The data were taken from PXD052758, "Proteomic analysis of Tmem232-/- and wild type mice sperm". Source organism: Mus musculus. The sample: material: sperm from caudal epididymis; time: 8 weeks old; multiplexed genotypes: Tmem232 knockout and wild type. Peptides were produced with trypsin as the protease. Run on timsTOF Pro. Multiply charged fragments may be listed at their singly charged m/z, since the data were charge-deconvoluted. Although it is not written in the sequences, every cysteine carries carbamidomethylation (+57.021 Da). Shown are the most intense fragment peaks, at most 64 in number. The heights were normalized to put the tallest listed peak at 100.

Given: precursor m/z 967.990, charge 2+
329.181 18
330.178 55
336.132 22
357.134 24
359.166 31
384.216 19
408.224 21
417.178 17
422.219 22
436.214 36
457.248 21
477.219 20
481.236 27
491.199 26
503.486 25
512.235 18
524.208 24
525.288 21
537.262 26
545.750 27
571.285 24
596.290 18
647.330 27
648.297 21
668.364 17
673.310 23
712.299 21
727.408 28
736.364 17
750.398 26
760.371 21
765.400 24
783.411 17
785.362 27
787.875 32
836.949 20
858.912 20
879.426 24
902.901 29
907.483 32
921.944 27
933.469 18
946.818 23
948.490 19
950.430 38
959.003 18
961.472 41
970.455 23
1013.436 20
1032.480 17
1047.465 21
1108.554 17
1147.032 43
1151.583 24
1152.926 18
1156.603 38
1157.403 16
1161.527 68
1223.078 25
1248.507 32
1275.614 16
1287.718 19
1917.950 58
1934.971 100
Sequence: [Gln->pyro-Glu]-QPGGITNQFLLDNLEHR 45%; alternatively GLAPQRCHRFQSSAYR picked at isotope +1 15%
Precursor neutral mass: 1933.965 Da
Peak annotations (best match): 1156.603 = y9, 750.398 = y12++, 436.214 = b5, 537.262 = b6, 879.426 = y7-NH3, 408.224 = a5, 959.003 = parent-H2O++, 1934.971 = parent